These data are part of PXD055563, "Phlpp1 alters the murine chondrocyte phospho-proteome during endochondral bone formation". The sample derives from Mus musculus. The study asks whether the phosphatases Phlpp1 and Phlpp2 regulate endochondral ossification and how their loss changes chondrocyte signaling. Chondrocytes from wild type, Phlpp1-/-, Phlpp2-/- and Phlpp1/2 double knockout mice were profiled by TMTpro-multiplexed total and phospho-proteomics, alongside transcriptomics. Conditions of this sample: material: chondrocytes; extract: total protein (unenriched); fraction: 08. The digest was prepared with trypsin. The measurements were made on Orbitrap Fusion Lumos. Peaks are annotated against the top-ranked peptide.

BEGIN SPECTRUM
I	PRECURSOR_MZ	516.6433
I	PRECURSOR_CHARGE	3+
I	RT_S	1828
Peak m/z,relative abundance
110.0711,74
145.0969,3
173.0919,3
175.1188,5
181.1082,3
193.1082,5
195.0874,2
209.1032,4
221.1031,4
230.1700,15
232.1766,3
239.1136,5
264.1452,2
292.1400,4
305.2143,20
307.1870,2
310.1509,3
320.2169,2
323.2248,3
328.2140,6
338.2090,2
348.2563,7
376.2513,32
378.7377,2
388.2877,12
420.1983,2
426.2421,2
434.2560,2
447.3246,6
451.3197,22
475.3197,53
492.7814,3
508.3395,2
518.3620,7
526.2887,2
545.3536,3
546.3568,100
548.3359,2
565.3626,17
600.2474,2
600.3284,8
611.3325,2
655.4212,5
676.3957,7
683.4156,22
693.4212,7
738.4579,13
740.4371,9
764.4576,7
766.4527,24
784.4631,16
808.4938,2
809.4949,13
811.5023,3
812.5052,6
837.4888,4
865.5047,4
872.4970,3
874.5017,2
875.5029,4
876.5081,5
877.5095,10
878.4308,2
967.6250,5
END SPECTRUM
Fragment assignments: 451.32 is y1 | 565.36 is y2 | 693.42 is y3 | 764.46 is y4 | 865.50 is y5 | 376.25 is b1 | 475.32 is b2 | 546.36 is b3 | 683.42 is b4 | 784.46 is b5 | 548.34 is y2-NH3 | 676.40 is y3-NH3 | 492.78 is y6-H2O 2+ | 766.45 is b5-H2O | 837.49 is b6-H2O | 348.26 is a1 | 447.32 is a2 | 518.36 is a3 | 655.42 is a4 | 145.10 is int TA-CO | 173.09 is int TA | 181.11 is int AH-CO | 209.10 is int AH | 221.10 is int HT-H2O | 239.11 is int HT | 292.14 is int AHT-H2O | 310.15 is int AHT | 110.07 is imm. H | 305.21 is intact tag
Likeliest peptide: [TMTpro]-AVAHTAQNK[TMTpro] (prob. 99%)
Elemental formula: C55[13C]14H116N16[15N]4O19; Theoretical neutral mass: 1546.9077 Da; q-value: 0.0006; Neutral mass: 1546.908 Da; Stretches of unproven order: none